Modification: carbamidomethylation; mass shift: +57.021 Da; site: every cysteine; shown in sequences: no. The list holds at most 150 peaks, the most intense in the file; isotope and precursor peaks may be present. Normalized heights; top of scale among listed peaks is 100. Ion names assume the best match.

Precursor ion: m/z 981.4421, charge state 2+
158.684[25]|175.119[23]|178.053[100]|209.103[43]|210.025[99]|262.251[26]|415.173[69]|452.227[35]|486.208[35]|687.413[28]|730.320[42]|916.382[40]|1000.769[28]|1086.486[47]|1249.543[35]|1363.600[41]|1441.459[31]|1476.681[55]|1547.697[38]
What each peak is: 175.119 y1 +R, 452.227 y3 +YN, 730.320 y5 +YD, 916.382 y7 +GE, 1086.486 y9 +GI, 1249.543 y10 +Y, 1363.600 y11 +N, 1476.681 y12 +L, 1547.697 y13 +A, 415.173 b3 +YNH, 486.208 b4 +A, 209.103 int HA
Candidate peptides:
1. YNHALNYGIGEYDYNR (0.99)
Monoisotopic mass: 1960.8704 Da
Precursor error: -0.4 ppm
Share of listed intensity explained: 60%
Protein: Uncharacterized protein (LtaPh_2719700, A0A640KKQ5)
Position in protein: 880-895
Measured neutral mass: 1960.870 Da
Order not fixed by the main ion series: Y1-H3, G8-I9, G10-E11, Y12-D13, Y14-N15

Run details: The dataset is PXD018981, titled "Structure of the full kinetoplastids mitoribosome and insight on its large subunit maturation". The study's record names Leishmania tarentolae and Trypanosoma cruzi cruzi. The proteins had been digested by trypsin. Instrument and fragmentation method: Q Exactive, HCD.